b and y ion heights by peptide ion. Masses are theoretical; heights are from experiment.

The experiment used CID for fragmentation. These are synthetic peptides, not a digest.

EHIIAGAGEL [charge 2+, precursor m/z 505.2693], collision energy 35
261.1445 40 y2
267.1088 20 b2
318.1660 150 y3
346.6899 20 b7++
375.2007 50 b8++
380.1928 80 b3
389.2031 50 y4
439.7220 999 b9++
440.7480 260 y9++
446.2245 180 y5
493.2769 230 b4
517.2617 230 y6
564.3140 200 b5
621.3355 40 b6
630.3457 30 y7
692.3726 400 b7
743.4298 10 y8
749.3940 110 b8
878.4366 539 b9
880.4887 20 y9

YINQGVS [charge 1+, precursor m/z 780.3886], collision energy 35
277.1547 10 b2
390.1983 30 y4
391.1976 70 b3
504.2412 110 y5
519.2562 110 b4
576.2776 110 b5
675.3461 999 b6

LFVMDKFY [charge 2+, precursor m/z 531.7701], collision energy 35
182.0812 150 y1
261.1598 490 b2
329.1496 60 y2
360.2282 170 b3
401.6938 70 y6++
441.2331 90 b7++
457.2445 30 y3
475.2280 30 y7++
491.2686 40 b4
572.2715 130 y4
606.2956 30 b5
703.3120 430 y5
734.3906 50 b6
802.3804 999 y6
881.4590 310 b7
949.4488 40 y7

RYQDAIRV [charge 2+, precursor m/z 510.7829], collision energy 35
448.2303 28 b3
452.2434 139 b7++
458.3085 860 y4
563.2573 999 b4
634.2944 139 b5
701.3940 28 y6
747.3784 166 b6
864.4574 55 y7

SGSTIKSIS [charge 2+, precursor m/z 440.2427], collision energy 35
145.0608 62 b2
219.1339 37 y2
232.0928 86 b3
287.6634 12 b6++
306.1660 25 y3
333.1405 49 b4
368.2160 123 y7++
387.7214 407 b8++
396.7267 12 y8++
434.2609 382 y4
446.2245 49 b5
547.3450 308 y5
574.3195 74 b6
648.3926 210 y6
661.3515 123 b7
735.4247 136 y7
774.4356 999 b8
792.4462 12 y8

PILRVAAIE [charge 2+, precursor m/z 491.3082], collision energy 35
148.0604 150 y1
211.1441 90 b2
261.1445 190 y2
290.2025 10 b5++
324.2282 20 b3
325.7210 80 b6++
332.1816 90 y3
361.2396 470 b7++
403.2187 30 y4
417.7816 669 b8++
442.7818 30 y8++
480.3293 80 b4
502.2871 10 y5
579.3977 90 b5
650.4348 400 b6
658.3882 70 y6
721.4719 999 b7
771.4723 400 y7
834.5560 909 b8
884.5564 40 y8

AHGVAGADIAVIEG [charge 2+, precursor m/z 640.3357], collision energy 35
205.0819 40 y2
282.6481 90 b7++
318.1660 150 y3
365.1932 20 b4
417.2344 30 y4
432.2221 50 b10++
436.2303 10 b5
481.7563 220 b11++
488.2715 70 y5
493.2518 10 b6
538.2984 330 b12++
564.2889 50 b7
601.3555 40 y6
602.8196 999 b13++
604.8171 60 y13++
679.3158 30 b8
716.3825 20 y7
792.3999 80 b9
844.4411 10 y9
863.4370 130 b10
915.4782 10 y10
962.5054 569 b11
1075.5895 280 b12

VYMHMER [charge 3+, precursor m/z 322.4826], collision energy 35
263.1390 120 b2
266.1228 30 b4++
286.6341 80 y4++
304.1616 90 y2
352.1544 999 y5++
433.6860 999 y6++
435.2020 50 y3
572.2609 20 y4

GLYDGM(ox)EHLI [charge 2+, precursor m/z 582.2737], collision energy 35
171.1128 20 b2
245.1860 20 y2
334.1761 60 b3
382.2449 40 y3
449.2031 70 b4
497.2209 999 y8++
506.2245 10 b5
511.2875 50 y4
516.7264 130 b9++
553.7630 30 y9++
653.2599 20 b6
658.3229 30 y5
715.3444 200 y6
782.3026 20 b7
830.3713 320 y7
919.3615 30 b8
993.4346 200 y8
1032.4456 30 b9